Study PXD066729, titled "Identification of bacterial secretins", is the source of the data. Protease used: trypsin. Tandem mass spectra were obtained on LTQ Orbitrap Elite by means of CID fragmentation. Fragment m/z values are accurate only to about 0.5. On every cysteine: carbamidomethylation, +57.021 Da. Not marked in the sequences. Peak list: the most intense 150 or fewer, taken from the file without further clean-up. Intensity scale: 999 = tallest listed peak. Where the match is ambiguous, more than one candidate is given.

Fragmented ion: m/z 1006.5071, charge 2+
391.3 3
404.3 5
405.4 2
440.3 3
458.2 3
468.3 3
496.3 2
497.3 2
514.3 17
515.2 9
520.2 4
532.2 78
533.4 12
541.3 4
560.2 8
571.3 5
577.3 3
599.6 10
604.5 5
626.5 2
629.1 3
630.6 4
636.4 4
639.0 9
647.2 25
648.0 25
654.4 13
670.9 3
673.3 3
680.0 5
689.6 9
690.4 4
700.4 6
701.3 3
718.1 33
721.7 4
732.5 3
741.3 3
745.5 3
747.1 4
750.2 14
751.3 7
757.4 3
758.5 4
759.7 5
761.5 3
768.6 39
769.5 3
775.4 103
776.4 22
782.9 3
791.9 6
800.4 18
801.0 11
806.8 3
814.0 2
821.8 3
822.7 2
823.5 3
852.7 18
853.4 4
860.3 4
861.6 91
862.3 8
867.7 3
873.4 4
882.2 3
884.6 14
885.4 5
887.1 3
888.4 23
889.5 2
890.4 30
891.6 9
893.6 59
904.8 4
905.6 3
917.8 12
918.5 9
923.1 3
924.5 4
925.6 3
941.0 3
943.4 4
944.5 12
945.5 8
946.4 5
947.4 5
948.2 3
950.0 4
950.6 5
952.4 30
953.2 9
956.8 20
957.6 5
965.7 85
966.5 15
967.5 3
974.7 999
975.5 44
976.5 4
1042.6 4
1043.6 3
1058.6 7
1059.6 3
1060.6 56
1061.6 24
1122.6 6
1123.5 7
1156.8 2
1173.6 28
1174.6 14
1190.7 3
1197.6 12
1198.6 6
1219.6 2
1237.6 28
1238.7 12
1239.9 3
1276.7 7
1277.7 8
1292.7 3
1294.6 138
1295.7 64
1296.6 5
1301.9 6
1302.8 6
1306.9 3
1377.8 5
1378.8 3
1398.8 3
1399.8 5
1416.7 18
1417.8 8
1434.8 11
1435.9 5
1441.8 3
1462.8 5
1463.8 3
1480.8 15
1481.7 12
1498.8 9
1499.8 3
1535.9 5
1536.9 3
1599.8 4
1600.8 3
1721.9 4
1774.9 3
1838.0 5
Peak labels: 532.2 is y4, 533.4 is y4 iso1, 647.2 is y5, 648.0 is y11 2+, 775.4 is y6, 776.4 is y6 iso1, 890.4 is y7, 891.6 is y7 iso1, 893.6 is y15 2+, 952.4 is b8, 953.2 is b8 iso1, 1060.6 is y9, 1061.6 is y9 iso1, 1237.6 is b11, 1238.7 is b11 iso1, 1294.6 is y11, 1295.7 is y11 iso1
Ranked matches:
1. ILWTGM[Oxidation]PHGLDKDQTQR (very strong)
Monoisotopic mass: 2010.9945 Da; Matched intensity: 26%; Bonds covered: 7 of 16